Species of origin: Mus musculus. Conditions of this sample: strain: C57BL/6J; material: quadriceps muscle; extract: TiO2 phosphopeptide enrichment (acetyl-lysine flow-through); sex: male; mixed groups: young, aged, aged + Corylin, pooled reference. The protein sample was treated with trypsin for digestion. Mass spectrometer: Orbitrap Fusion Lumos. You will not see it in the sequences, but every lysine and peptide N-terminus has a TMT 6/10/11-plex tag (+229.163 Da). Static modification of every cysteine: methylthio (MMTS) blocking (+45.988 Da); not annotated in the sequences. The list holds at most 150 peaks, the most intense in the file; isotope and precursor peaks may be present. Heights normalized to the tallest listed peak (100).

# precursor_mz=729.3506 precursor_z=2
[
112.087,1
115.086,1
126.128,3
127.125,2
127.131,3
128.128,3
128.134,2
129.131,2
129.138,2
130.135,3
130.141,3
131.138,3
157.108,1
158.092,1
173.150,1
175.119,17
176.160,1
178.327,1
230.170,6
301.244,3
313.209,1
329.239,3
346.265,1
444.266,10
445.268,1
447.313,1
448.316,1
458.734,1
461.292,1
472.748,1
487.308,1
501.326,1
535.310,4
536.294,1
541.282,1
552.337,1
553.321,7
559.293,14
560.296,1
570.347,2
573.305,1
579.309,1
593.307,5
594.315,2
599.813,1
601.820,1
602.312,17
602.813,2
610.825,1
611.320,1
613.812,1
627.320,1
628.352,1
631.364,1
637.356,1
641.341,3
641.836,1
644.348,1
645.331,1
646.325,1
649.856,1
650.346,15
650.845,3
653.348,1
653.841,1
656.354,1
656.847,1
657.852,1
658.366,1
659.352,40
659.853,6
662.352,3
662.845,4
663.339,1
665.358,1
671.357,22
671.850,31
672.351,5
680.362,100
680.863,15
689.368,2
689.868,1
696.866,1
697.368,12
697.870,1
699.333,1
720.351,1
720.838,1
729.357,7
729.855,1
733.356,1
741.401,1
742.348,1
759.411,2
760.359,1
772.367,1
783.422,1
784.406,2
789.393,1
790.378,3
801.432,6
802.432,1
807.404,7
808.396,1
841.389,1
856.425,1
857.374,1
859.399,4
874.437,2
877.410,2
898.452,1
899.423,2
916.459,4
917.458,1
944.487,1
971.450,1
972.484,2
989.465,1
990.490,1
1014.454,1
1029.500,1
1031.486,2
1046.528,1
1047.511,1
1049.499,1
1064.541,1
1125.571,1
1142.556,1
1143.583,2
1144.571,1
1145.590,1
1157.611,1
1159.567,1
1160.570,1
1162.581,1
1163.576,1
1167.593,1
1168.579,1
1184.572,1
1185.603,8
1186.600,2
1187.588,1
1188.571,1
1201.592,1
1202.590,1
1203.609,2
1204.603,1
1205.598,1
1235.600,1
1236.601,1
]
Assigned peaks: 175.119 -> y1; 501.326 -> y4; 329.239 -> b1; 444.266 -> b2; 559.293 -> b3; 646.325 -> b4; 733.356 -> b5; 790.378 -> b6; 157.108 -> y1-H2O; 158.092 -> y1-NH3; 313.209 -> y2-H2O; 570.347 -> y5-H3PO4; 801.432 -> y8-H3PO4; 916.459 -> y9-H3PO4; 458.734 -> y9-H3PO4++; 1031.486 -> y10-H3PO4; 541.282 -> b3-H2O; 772.367 -> b6-H2O; 859.399 -> b7-H3PO4; 972.484 -> b8-H3PO4; 1029.500 -> b9-H3PO4; 1185.603 -> b10-H3PO4; 593.307 -> b10-H3PO4++; 301.244 -> a1; 680.362 -> parent-H3PO4++; 720.351 -> parent-H2O++; 720.838 -> parent-NH3++; 112.087 -> Imm-R-NH3; 230.170 -> intact tag; 126.128 -> reporter ion; 127.125 -> reporter ion; 127.131 -> reporter ion; 128.128 -> reporter ion; 128.134 -> reporter ion; 129.131 -> reporter ion; 129.138 -> reporter ion; 130.135 -> reporter ion; 130.141 -> reporter ion; 131.138 -> reporter ion; 445.268 -> b2 13C; 560.296 -> b3 13C; 680.863 -> parent-H3PO4++ 13C; 802.432 -> y8-H3PO4 13C; 917.458 -> y9-H3PO4 13C; 1186.600 -> b10-H3PO4 13C
Proposed peptide: VDDSSGS(+79.97)IGRR
How sure: secure
Elemental formula: C52[13C]4H98N18[15N]O24P; Bonds covered: 8 of 10; Protein's organism: Mus musculus; Neutral mass: 1456.687 Da